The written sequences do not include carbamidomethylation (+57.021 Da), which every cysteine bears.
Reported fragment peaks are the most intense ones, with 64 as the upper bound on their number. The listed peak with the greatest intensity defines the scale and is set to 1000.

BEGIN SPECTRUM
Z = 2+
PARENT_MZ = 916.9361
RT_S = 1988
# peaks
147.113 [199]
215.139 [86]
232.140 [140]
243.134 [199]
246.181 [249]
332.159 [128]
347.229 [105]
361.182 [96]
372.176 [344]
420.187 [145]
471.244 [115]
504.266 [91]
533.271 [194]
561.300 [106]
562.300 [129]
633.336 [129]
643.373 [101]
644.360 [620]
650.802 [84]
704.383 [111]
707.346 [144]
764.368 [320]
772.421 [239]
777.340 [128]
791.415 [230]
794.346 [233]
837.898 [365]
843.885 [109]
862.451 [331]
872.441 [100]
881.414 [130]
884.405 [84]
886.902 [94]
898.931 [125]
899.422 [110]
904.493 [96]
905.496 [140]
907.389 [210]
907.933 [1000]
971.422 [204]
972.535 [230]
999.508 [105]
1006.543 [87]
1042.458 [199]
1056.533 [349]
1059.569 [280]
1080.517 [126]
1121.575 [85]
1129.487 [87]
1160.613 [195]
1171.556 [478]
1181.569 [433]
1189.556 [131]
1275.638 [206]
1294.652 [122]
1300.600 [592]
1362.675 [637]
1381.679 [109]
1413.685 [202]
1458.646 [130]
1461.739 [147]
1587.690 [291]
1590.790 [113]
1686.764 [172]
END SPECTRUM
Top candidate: ASFNLEDGHASSLEEVK
Posterior probability: 99%
Modifications: none; Molecular formula: C78H121N21O30; Calculated mass: 1831.8588 Da; Share of listed intensity explained: 57%
Annotated peaks: 147.113 is y1; 215.139 is int. LE-CO; 243.134 is int. LE; 246.181 is y2; 372.176 is int. LEE; 420.187 is b4; 471.244 is int. LEEV; 504.266 is y4; 533.271 is b5; 650.802 is y12++; 704.383 is y6; 707.346 is y13++; 764.368 is y14++; 777.340 is b7; 791.415 is y7; 794.346 is b15++; 837.898 is y15++; 843.885 is b16++; 862.451 is y8; 881.414 is y16++; 907.933 is parent-H2O++; 971.422 is b9; 999.508 is y9; 1042.458 is b10; 1056.533 is y10; 1129.487 is b11; 1171.556 is y11; 1300.600 is y12; 1413.685 is y13; 1458.646 is b14; 1587.690 is b15; 1686.764 is b16

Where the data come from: The sample: run type: standard. Peptide fragmentation: HCD. Source: synthetic peptides.